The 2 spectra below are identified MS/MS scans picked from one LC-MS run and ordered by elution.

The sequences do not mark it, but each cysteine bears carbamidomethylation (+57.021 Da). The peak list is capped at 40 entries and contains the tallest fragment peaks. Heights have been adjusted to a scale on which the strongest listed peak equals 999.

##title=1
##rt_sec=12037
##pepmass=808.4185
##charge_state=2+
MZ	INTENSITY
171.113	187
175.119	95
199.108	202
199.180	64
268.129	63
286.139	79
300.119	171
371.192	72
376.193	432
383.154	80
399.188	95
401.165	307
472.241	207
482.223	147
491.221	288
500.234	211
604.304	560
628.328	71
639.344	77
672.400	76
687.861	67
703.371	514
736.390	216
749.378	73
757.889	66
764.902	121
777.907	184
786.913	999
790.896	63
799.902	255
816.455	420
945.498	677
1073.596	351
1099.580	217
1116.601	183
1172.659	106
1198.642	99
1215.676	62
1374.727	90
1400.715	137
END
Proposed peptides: {"TPSDVK[Carbamyl]ELVLDNSR": 0.99}
Observed mass: 1614.822 Da
Order taken from the database: N12-S13
Ions assigned:
mz,ion
175.119,y1
376.193,y3
491.221,y4
604.304,y5
703.371,y6
816.455,y7
945.498,y8
1116.601,y9
1215.676,y10
757.889,y13^2
199.108,b2
286.139,b3
401.165,b4
500.234,b5
1099.580,y9-17
1198.642,y10-17
749.378,y13-17^2
268.129,b3-18
383.154,b4-18
482.223,b5-18
171.113,a2
472.241,a5
799.902,p-17^2
300.119,int PSD
399.188,int PSDV

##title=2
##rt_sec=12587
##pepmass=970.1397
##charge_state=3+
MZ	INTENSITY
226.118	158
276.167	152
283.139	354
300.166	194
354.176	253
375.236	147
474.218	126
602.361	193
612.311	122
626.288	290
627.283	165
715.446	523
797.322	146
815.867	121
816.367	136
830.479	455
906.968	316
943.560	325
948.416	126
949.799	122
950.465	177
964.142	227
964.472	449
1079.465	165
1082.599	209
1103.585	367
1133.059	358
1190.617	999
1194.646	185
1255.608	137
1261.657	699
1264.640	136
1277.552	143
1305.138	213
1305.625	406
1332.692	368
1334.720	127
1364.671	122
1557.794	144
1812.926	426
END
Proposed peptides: {"[Carbamyl]-QKAGTDPSHMPTGPQAASCLDLNLVTR": 0.95}
Observed mass: 2907.397 Da
Order taken from the database: Q1-K2, A3-D6, P7-M10, P11-G13, P14-Q15, N23-L24, T26-R27
Ions assigned:
mz,ion
276.167,y2
375.236,y3
602.361,y5
715.446,y6
830.479,y7
943.560,y8
1103.585,y9
1190.617,y10
1261.657,y11
1332.692,y12
1557.794,y14
1812.926,y17
906.968,y17^2
1133.059,y21^2
300.166,b2
283.139,b2-17
354.176,b3-17
626.288,b6-18
948.416,b9-17
474.218,b9-18^2
1079.465,b10-17
1277.552,b12-17
815.867,b16-17^2
964.142,p-18^3
964.472,p-17^3
226.118,int PQ
816.367,b16-17^2+i

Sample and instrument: organism=Homo sapiens. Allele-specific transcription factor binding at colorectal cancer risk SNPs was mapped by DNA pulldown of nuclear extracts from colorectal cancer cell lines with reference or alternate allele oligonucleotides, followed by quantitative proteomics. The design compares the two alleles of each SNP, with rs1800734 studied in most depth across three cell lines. Recorded for this sample: strain: LoVo. The sample was digested using trypsin. The peptide ions were fragmented by HCD.